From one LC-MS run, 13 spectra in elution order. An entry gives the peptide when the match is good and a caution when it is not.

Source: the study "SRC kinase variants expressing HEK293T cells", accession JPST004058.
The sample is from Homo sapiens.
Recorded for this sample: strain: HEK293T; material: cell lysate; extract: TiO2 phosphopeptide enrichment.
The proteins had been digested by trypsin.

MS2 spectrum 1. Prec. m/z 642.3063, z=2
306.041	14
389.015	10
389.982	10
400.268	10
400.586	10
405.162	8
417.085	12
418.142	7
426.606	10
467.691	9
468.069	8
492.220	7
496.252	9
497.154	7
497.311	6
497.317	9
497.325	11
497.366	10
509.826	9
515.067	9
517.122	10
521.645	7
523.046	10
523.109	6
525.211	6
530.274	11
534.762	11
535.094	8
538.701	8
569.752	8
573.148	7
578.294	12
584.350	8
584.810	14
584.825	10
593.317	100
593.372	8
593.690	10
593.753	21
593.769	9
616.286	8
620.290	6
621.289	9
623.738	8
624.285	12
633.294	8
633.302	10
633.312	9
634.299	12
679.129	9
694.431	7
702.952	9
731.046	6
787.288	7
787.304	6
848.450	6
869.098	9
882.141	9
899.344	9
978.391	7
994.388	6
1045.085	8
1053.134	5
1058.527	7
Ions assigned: parent-H3PO4++ (593.317) | y(3) (400.268) | y(4) (497.317) | parent-H2O++ (633.294) | y(5) (584.350) | b(4) (405.162) | y(6)-H2O (694.431) | b(7) (787.288)
First choice: ESTSS[Phospho]KSPPRK [35%]; or ESTSSKS[Phospho]PPRK [25%]; or ES[Phospho]TSSKSPPRK [15%]; or ESTS[Phospho]SKSPPRK [10%]
The site of the modification is ambiguous.
Source protein: General transcription factor II-I (GTF2I, P78347)

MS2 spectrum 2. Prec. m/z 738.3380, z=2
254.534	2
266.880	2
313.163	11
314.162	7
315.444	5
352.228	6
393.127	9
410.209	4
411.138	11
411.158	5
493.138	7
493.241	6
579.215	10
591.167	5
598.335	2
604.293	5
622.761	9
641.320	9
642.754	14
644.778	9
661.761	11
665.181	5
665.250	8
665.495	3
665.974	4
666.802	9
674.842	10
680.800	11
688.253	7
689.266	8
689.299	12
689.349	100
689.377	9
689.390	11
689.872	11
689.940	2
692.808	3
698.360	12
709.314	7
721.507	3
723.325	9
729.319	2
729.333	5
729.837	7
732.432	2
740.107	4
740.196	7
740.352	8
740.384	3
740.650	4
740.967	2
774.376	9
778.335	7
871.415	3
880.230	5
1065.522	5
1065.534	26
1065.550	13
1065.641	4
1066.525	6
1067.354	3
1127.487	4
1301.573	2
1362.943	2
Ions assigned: parent-H3PO4++ (689.349) | y(11) (1065.534) | b(13)-NH3++ (642.754) | b(3) (411.138) | b(3)-H3PO4 (313.163) | y(8) (774.376) | b(3)-H2O (393.127) | parent-NH3++ (729.837) | y(5) (493.241) | parent-H2O++ (729.333) | b(11) (1127.487) | b(4)-H3PO4 (410.209) | y(9) (871.415) | b(13) (1301.573)
First choice: RSS[Phospho]PPPPPSGSSSR [90%]; or RS[Phospho]SPPPPPSGSSSR [5%]
The site of the modification is ambiguous.
Chemical formula: C57H95N20O24P | Share of listed intensity explained: 40% | Source protein: Zinc finger protein 318 (ZNF318, Q5VUA4)

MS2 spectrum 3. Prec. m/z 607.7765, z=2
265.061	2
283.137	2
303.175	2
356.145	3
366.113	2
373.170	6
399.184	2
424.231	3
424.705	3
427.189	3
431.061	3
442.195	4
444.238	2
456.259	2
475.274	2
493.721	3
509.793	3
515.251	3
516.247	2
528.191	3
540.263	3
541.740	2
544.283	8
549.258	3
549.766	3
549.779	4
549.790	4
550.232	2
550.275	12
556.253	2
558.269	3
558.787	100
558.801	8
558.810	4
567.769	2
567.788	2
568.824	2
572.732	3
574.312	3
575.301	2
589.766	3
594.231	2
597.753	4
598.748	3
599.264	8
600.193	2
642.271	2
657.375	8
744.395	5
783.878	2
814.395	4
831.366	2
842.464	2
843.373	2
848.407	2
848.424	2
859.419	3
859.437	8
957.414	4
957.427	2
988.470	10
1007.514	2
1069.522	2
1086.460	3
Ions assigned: parent-H3PO4++ (558.787) | y(9)-H3PO4 (988.470) | parent-NH3++ (599.264) | y(5)-H3PO4 (544.283) | y(6)-H3PO4 (657.375) | b(3) (373.170) | y(7)-H3PO4 (744.395) | y(8) (957.414) | b(8)-H3PO4 (814.395) | b(4)-H2O (442.195) | b(3)-NH3 (356.145) | y(8)-H3PO4 (859.419) | y(9) (1086.460) | y(2) (303.175) | b(5)-NH3 (556.253) | y(5) (642.271)
First choice: KEDSLTAS[Phospho]QR [70%]; or KEDSLT[Phospho]ASQR [25%]
The site of the modification is ambiguous.
Source protein: Small EDRK-rich factor 1 (SERF1A, O75920)

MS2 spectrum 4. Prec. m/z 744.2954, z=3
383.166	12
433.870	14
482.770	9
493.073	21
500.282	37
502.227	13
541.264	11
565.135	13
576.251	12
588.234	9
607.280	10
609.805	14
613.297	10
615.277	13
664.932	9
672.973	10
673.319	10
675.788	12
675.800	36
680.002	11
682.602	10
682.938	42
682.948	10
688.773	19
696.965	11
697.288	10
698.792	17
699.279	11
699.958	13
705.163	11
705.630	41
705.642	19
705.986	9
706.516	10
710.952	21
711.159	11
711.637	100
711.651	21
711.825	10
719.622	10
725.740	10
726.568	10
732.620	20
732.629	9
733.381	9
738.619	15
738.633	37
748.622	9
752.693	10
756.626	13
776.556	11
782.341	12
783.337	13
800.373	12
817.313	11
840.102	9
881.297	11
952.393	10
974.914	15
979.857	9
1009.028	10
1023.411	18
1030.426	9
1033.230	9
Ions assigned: parent-H3PO4+++ (711.637) | y(4) (500.282) | b(12)++ (688.773) | y(17)++ (1023.411) | parent-NH3+++ (738.619) | b(5) (502.227) | b(8)-H3PO4 (783.337) | b(4)-H2O (383.166) | y(11)++ (675.788) | b(8) (881.297) | b(15)-H3PO4++ (817.313) | y(8)-H2O (952.393) | y(17)+++ (682.602)
First choice: GQSQTS[Phospho]PDHRSDTSS[Phospho]PEVR [60%]; or GQSQTS[Phospho]PDHRSDTS[Phospho]SPEVR [10%]; or GQSQTS[Phospho]PDHRSDT[Phospho]SSPEVR [5%]; or GQSQTS[Phospho]PDHRS[Phospho]DTSSPEVR [5%]
The site of the modification is ambiguous.

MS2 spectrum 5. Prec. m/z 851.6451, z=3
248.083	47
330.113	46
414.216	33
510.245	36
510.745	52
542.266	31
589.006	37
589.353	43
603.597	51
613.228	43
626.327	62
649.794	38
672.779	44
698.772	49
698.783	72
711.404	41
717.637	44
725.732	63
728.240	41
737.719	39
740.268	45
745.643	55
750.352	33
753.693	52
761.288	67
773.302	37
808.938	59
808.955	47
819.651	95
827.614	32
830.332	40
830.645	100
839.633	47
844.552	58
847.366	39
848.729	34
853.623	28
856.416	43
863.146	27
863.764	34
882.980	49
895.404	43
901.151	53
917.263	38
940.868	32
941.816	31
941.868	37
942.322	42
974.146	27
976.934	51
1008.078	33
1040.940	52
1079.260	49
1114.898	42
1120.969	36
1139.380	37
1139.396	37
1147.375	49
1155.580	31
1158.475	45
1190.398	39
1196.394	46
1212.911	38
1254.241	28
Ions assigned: b(10) (1196.394) | y(7) (856.416) | b(15)++ isotope (942.322) | y(19)++ (1212.911) | b(18)++ (1139.380) | y(18)++ (1139.396) | y(4) (542.266) | b(15)++ (941.816)
First choice: KM[Oxidation]SDDEDDDEEEY[Phospho]GKEEHEK [70%]; or KM[Oxidation]S[Phospho]DDEDDDEEEYGKEEHEK [20%]
The site of the modification is ambiguous.
Source protein: Transcription elongation factor SPT6 (SUPT6H, Q7KZ85)

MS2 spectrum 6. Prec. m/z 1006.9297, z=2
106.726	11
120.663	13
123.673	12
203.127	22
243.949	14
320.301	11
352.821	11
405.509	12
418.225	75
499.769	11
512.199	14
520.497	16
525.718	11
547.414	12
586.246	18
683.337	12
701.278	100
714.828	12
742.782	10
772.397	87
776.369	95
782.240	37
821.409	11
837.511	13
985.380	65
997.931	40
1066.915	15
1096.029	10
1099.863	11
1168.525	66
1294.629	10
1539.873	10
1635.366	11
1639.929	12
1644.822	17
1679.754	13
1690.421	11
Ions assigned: b(8) (701.278) | y(8) (776.369) | y(4) (418.225) | parent-H2O++ (997.931) | b(7) (586.246)
First choice: SDGAPASDS[Phospho]KPGSSEAAPSSK [30%]; or SDGAPASDSKPGS[Phospho]SEAAPSSK [15%]; or SDGAPASDSKPGSS[Phospho]EAAPSSK [5%]; or S[Phospho]DGAPASDSKPGSSEAAPSSK [5%]
The site of the modification is ambiguous.

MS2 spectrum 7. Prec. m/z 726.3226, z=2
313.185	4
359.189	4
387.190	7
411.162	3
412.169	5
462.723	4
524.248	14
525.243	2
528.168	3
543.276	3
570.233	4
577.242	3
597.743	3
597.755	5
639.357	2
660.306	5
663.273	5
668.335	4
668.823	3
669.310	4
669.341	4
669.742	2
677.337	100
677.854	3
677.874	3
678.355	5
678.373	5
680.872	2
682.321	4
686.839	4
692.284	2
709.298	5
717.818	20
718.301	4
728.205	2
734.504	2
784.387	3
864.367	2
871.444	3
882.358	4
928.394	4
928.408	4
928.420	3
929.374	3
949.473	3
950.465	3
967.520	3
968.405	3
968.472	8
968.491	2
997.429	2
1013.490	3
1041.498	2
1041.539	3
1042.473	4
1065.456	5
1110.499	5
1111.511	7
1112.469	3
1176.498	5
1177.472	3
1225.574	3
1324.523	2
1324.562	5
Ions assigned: parent-H3PO4++ (677.337) | parent-NH3++ (717.818) | y(4) (524.248) | b(3) (387.190) | b(10)-H3PO4 isotope (1111.511) | y(10)++ (597.755) | y(9) (1065.456) | y(10)-H2O (1176.498) | b(10)-H3PO4 (1110.499) | a(3) (359.189) | y(3)-H3PO4 (313.185) | b(8) (928.394) | y(8) (968.405) | y(10)-NH3 (1177.472) | y(3) (411.162) | y(11)-H3PO4 (1225.574) | a(9) (1013.490) | b(9) (1041.498)
First choice: KEEPSQNDIS[Phospho]PK [99%]
Chemical formula: C57H95N16O26P | Share of listed intensity explained: 56% | Source protein: Nucleolar RNA helicase 2 (DDX21, Q9NR30)

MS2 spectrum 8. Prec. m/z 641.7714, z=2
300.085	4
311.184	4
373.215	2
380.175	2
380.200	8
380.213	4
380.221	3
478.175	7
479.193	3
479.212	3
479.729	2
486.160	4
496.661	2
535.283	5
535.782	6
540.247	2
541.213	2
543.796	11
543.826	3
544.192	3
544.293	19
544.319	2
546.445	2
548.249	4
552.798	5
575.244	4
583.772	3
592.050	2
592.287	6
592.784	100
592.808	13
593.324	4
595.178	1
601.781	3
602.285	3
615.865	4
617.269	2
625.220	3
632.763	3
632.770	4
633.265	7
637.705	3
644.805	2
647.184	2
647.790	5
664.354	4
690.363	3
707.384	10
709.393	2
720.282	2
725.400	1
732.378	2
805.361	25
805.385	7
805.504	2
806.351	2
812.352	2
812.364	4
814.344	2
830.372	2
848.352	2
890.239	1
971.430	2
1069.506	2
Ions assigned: parent-H3PO4++ (592.784) | y(7) (805.361) | y(7)-H3PO4 (707.384) | b(4)-H3PO4 (380.200) | parent-NH3++ (633.265) | b(4) (478.175) | b(5) (575.244) | b(3) (311.184) | parent-H2O++ (632.763) | y(3) (373.215) | y(9)-H3PO4 (971.430) | b(8)-H3PO4 (812.352)
First choice: RGPS[Phospho]PPAS[Phospho]PTR [65%]; or RGPS[Phospho]PPASPT[Phospho]R [35%]
The site of the modification is ambiguous.
Source protein: Serine/threonine-protein kinase N3 (PKN3, Q6P5Z2)

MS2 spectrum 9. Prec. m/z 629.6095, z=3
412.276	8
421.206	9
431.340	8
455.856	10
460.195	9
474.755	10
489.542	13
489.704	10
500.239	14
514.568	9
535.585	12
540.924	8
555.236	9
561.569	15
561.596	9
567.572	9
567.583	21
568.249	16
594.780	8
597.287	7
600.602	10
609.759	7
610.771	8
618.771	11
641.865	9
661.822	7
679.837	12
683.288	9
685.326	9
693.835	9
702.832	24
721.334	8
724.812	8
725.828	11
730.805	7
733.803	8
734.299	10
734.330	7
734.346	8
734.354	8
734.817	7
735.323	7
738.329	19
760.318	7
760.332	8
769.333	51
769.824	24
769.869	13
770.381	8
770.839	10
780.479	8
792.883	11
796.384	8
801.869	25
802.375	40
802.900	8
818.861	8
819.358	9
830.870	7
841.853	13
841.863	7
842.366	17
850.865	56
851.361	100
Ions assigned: y(14)++ isotope (851.361) | y(14)++ (850.865) | y(13)++ (769.333) | y(14)-H3PO4++ isotope (802.375) | y(14)-H3PO4++ (801.869) | y(14)-H2O++ (841.853) | y(12)++ isotope (734.299) | y(8)-H3PO4++ (474.755) | y(15)+++ (600.602) | b(9)++ (489.704) | y(14)-CH4SO++ isotope (819.358) | y(11)++ (683.288) | b(4) (421.206) | y(12)++ (733.803) | y(14)-CH4SO++ (818.861) | y(12)-H2O++ (724.812) | y(10)++ (609.759) | y(13)-H2O++ (760.318)
First choice: SVYATM[Oxidation]GDHENRS[Phospho]PVK [90%]
Chemical formula: C75H120N23O30PS | Share of listed intensity explained: 44% | Source protein: Msx2-interacting protein (SPEN, Q96T58)

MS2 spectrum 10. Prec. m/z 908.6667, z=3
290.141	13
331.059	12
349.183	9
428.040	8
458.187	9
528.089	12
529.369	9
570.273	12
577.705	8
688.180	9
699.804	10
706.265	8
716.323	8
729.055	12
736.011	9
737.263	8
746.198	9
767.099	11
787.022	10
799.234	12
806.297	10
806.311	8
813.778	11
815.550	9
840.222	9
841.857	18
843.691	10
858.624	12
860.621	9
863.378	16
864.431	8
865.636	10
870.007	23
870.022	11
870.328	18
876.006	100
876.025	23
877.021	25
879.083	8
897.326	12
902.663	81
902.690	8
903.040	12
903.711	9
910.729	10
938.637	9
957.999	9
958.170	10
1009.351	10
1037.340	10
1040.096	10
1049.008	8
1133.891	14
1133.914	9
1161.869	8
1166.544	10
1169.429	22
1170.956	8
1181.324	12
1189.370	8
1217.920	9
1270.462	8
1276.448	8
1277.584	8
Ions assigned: parent-H3PO4+++ (876.006) | parent-H2O+++ (902.663) | y(20)++ (1169.429) | y(7) (863.378) | y(2) (290.141) | b(19)-H2O++ (1037.340) | b(22)++ (1217.920) | b(5) (458.187) | y(19)++ (1133.914) | y(6)-H2O (716.323) | b(9)-H2O (806.311)
First choice: EGEAAGGDHETES[Phospho]TS[Phospho]DKETDIDDR [20%]; or EGEAAGGDHETEST[Phospho]S[Phospho]DKETDIDDR [10%]; or EGEAAGGDHET[Phospho]ESTS[Phospho]DKETDIDDR [10%]; or EGEAAGGDHETES[Phospho]T[Phospho]SDKETDIDDR [5%]
The site of the modification is ambiguous.

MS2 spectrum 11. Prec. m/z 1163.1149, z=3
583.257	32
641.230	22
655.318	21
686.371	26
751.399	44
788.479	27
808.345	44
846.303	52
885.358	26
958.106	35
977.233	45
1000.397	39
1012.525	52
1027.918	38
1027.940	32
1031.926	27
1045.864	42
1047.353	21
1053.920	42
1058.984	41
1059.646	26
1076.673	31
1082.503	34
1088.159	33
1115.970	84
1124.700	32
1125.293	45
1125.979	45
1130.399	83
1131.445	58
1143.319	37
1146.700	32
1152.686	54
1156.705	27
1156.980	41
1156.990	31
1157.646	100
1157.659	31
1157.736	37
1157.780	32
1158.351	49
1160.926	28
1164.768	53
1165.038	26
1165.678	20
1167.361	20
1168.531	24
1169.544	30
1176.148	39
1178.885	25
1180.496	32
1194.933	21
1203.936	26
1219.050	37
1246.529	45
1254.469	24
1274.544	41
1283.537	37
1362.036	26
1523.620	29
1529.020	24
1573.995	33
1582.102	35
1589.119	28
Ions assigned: y(14)++ (808.345) | b(19)++ (1045.864) | y(21)++ (1180.496) | y(10) isotope (1169.544) | b(22)++ (1203.936) | y(7) (885.358) | y(10) (1168.531) | b(6) (641.230) | b(22)-H2O++ (1194.933)
First choice: KS[Phospho]SSGNENDEQDSDNANMSTQSPVSSEEYDR [15%]; or KSSS[Phospho]GNENDEQDSDNANMSTQSPVSSEEYDR [15%]; or KSS[Phospho]SGNENDEQDSDNANMSTQSPVSSEEYDR [15%]; or KSSSGNENDEQDSDNANMS[Phospho]TQSPVSSEEYDR [10%]
The site of the modification is ambiguous.

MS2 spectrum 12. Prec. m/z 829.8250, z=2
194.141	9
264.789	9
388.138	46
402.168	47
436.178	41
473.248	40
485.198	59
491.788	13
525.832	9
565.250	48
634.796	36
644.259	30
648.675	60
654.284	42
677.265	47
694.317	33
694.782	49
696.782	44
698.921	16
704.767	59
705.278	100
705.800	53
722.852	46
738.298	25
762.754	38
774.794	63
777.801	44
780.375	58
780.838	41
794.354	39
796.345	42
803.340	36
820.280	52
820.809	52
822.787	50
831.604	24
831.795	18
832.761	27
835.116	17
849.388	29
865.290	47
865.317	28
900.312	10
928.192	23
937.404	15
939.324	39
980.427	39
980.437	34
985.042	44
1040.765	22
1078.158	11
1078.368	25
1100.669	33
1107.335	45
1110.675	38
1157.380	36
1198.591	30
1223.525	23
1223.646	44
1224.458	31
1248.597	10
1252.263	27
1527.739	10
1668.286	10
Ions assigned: y(11)++ (704.767) | parent-H2O++ (820.809) | y(5) (565.250) | b(6) (865.290) | y(12)-NH3++ (777.801) | parent-H3PO4++ (780.838) | b(4) (436.178) | y(7) (794.354) | y(8) (980.427)
First choice: SYGQY[Phospho]WTQEDSSK [85%]
Chemical formula: C69H96N17O29P | Share of listed intensity explained: 18% | Source protein: Centrosome-associated protein ALMS1 (ALMS1, Q8TCU4)

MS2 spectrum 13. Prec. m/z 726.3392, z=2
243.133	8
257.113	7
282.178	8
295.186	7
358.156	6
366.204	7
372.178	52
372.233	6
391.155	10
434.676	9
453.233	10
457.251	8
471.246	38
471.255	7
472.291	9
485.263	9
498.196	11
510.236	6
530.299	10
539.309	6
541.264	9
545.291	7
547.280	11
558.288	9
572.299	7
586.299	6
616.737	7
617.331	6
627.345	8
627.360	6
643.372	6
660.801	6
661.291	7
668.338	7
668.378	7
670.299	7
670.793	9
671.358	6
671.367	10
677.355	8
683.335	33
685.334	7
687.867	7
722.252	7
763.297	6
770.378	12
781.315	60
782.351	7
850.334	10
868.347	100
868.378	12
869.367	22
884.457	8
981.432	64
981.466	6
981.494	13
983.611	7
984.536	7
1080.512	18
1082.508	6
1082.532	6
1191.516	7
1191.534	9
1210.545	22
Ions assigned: y(8) (868.347) | y(9) (981.432) | y(7) (781.315) | b(3) (372.178) | b(4) (471.246) | y(7)-H3PO4 (683.335) | y(10) (1080.512) | y(8)-H3PO4 (770.378) | y(4) (498.196) | b(4)-H2O (453.233) | y(7)++ (391.155) | y(8)-H2O (850.334) | y(8)++ (434.676) | y(11)-H2O (1191.534) | b(2) (243.133) | parent-H3PO4++ (677.355) | y(12)-NH3++ (661.291) | y(7)-H2O (763.297) | a(6) (643.372) | y(12)-H2O++ (660.801) | b(6) (671.358)
First choice: IEEVLSPEGS[Phospho]PSK [70%]; or IEEVLSPEGSPS[Phospho]K [30%]
The site of the modification is ambiguous.
Source protein: Gamma-adducin (ADD3, Q9UEY8)